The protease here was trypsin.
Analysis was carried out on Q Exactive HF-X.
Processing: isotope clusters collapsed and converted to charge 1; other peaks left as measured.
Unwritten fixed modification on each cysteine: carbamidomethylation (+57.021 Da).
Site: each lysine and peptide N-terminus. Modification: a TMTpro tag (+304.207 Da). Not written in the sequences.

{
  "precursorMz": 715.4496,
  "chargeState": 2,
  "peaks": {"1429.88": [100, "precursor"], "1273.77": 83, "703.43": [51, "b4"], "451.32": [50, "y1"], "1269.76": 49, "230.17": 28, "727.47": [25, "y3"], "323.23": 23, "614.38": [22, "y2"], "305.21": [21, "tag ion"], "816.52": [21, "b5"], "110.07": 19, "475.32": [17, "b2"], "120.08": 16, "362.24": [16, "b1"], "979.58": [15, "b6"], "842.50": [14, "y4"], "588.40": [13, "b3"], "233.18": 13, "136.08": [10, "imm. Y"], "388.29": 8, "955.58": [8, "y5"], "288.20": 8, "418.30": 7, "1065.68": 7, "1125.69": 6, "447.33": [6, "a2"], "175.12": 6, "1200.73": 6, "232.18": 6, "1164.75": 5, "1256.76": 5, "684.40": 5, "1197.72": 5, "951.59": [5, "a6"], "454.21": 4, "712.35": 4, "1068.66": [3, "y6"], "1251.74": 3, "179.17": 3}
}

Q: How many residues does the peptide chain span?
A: A total of 7 residues.

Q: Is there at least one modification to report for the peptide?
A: No, nothing to report.

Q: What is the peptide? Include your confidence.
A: GLLDLYK, probability 0.99